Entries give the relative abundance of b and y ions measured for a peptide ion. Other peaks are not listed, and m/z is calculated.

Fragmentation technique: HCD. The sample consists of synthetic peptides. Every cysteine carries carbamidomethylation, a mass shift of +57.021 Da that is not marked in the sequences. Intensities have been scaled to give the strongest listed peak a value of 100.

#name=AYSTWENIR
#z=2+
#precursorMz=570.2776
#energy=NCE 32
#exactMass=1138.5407
ProductMz Intensity Ion
175.12 9 y(1)
235.11 29 b(2)
288.20 3 y(2)
322.14 5 b(3)
359.19 5 y(5)²⁺
402.25 13 y(3)
409.71 2 y(6)²⁺
423.19 1 b(4)
531.29 29 y(4)
717.37 45 y(5)
818.42 29 y(6)
905.45 100 y(7)
1068.51 2 y(8)

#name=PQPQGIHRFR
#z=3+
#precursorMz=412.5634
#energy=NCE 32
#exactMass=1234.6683
ProductMz Intensity Ion
175.12 8 y(1)
226.12 20 b(2)
308.18 1 y(4)²⁺
322.19 3 y(2)
364.72 1 y(5)²⁺
393.23 6 y(6)²⁺
457.26 7 y(7)²⁺
457.75 4 b(8)²⁺
478.29 1 y(3)
505.79 100 y(8)²⁺
531.29 2 b(9)²⁺
569.82 6 y(9)²⁺
615.35 2 y(4)
785.45 3 y(6)
913.51 1 y(7)

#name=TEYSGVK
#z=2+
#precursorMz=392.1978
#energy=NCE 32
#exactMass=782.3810
ProductMz Intensity Ion
147.11 61 y(1)
231.10 34 b(2)
246.18 8 y(2)
303.20 25 y(3)
390.23 51 y(4)
553.30 100 y(5)
682.34 28 y(6)

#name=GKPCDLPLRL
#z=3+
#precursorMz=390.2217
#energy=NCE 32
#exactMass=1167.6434
ProductMz Intensity Ion
132.10 12 y(1)
186.12 9 b(2)
249.67 19 y(4)²⁺
288.20 12 y(2)
401.29 25 y(3)
443.21 2 b(4)
498.34 100 y(4)
558.23 22 b(5)
611.42 5 y(5)
726.45 3 y(6)
886.48 2 y(7)

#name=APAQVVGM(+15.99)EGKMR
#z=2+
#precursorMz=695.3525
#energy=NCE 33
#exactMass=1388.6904
ProductMz Intensity Ion
169.10 39 b(2)
175.12 26 y(1)
240.13 18 b(3)
368.19 49 b(4)
462.23 7 y(8)²⁺
467.26 44 b(5)
566.33 16 b(6)
575.79 16 y(10)²⁺
611.31 14 y(11)²⁺
659.83 29 y(12)²⁺
767.35 15 y(6)
824.38 100 y(7)
923.44 99 y(8)
1022.51 49 y(9)
1150.57 14 y(10)
1221.61 28 y(11)

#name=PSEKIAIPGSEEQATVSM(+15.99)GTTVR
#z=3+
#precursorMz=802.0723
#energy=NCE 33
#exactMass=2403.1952
ProductMz Intensity Ion
175.12 13 y(1)
185.09 5 b(2)
274.19 4 y(2)
314.13 12 b(3)
375.24 9 y(3)
384.19 4 y(7)²⁺
433.72 2 y(8)²⁺
442.23 26 b(4)
476.28 3 y(4)
484.25 4 y(9)²⁺
490.77 2 b(10)²⁺
533.30 24 y(5)
555.31 19 b(5)
619.82 6 b(12)²⁺
626.35 50 b(6)
680.34 13 y(6)
683.85 4 b(13)²⁺
719.36 3 b(14)²⁺
739.43 100 b(7)
756.35 2 y(14)²⁺
767.37 59 y(7)
833.39 18 y(16)²⁺
836.49 2 b(8)
866.44 27 y(8)
893.51 2 b(9)
967.49 37 y(9)
980.54 5 b(10)
1038.52 25 y(10)
1109.58 5 b(11)
1166.58 8 y(11)
1238.63 4 b(12)
1295.63 5 y(12)

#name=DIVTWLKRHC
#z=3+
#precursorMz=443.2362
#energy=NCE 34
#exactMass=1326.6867
ProductMz Intensity Ion
179.05 26 y(1)
229.12 24 b(2)
300.66 2 y(4)²⁺
316.11 10 y(2)
328.19 1 b(3)
357.20 9 y(5)²⁺
429.23 1 b(4)
450.24 46 y(6)²⁺
472.21 13 y(3)
500.76 73 y(7)²⁺
550.30 100 y(8)²⁺
600.30 25 y(4)
606.84 1 y(9)²⁺
713.39 24 y(5)
899.47 12 y(6)
1000.51 3 y(7)

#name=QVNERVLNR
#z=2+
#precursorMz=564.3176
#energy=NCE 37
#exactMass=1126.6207
ProductMz Intensity Ion
175.12 100 y(1)
289.16 7 y(2)
329.21 16 y(5)²⁺
393.73 7 y(6)²⁺
402.25 13 y(3)
500.29 7 y(8)²⁺
501.31 10 y(4)
953.52 10 b(8)